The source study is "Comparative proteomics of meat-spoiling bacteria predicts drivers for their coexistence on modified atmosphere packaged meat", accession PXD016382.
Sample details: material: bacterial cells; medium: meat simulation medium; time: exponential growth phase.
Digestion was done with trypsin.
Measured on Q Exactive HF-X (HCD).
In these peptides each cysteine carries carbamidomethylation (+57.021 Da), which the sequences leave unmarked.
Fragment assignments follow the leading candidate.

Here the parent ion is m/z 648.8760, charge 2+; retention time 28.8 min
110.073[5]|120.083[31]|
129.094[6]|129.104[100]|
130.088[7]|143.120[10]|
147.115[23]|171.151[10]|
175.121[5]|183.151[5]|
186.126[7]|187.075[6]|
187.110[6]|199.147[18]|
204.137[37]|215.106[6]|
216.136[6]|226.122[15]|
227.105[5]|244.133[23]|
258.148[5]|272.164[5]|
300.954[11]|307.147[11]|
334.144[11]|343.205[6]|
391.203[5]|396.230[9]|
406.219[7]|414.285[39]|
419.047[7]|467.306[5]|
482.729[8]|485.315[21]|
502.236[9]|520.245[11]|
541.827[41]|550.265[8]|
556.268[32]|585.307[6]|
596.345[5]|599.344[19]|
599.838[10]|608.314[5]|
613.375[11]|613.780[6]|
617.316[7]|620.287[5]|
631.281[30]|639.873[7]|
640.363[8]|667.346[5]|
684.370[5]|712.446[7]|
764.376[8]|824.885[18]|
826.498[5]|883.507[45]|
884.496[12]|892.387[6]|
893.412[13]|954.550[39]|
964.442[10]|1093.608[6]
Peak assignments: y(1)-H2O 129.10; y(1)-NH3 130.09; y(1) 147.12; y(2)-H2O 186.13; a(2) 187.11; y(2) 204.14; b(2) 215.11; b(3) 343.21; b(4)-H2O 396.23; y(5) 485.32; y(11)++ 541.83; b(6) 585.31; y(6)-NH3 596.35; y(12)++ 599.34; y(6) 613.38; p-H2O++ 639.87; p-NH3++ 640.36; b(7)-NH3 667.35; b(7) 684.37; y(7) 712.45; y(9) 883.51; y(10) 954.55; b(11) 1093.61
Peptide matches:
1. VDKAGNVQAPIGK - 0.99
Chemical formula: C56H97N17O18
Share of listed intensity explained: 48%
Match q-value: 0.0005
Measured neutral mass: 1295.737 Da
Residues the ladder does not order: G5-N6, A9-I11